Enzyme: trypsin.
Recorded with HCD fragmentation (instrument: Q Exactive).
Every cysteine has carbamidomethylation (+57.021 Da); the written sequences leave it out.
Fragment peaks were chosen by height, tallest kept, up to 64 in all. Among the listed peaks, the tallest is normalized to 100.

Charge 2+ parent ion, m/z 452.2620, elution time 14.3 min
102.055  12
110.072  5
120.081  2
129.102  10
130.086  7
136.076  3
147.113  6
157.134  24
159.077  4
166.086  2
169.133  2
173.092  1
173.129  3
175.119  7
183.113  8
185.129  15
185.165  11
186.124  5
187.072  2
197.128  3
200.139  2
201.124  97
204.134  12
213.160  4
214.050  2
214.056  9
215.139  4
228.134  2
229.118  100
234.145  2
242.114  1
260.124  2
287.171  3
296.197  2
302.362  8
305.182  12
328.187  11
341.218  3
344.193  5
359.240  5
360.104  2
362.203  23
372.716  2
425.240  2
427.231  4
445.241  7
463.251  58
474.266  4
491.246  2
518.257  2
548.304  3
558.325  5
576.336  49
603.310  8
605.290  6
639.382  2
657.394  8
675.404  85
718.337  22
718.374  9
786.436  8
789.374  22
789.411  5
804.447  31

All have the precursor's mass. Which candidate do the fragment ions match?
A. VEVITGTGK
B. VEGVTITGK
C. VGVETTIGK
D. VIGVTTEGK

A.

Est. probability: 0.99
What each peak is: 102.055 [imm E], 129.102 [y(1)-H2O], 130.086 [y(1)-NH3], 147.113 [y(1)], 159.077 [int(TG)], 173.092 [y(4)-NH3²⁺], 185.165 [int(VI-CO)], 186.124 [y(2)-H2O], 197.128 [int(IT-H2O)], 201.124 [a(2)], 204.134 [y(2)], 213.160 [int(VI)], 215.139 [int(IT)], 229.118 [b(2)], 242.114 [int(TGT-H2O)], 260.124 [int(TGT)], 287.171 [y(3)-H2O], 305.182 [y(3)], 328.187 [b(3)], 344.193 [y(4)-H2O], 362.203 [y(4)], 445.241 [y(5)-H2O], 463.251 [y(5)], 558.325 [y(6)-H2O], 576.336 [y(6)], 657.394 [y(7)-H2O], 675.404 [y(7)], 786.436 [y(8)-H2O], 804.447 [y(8)]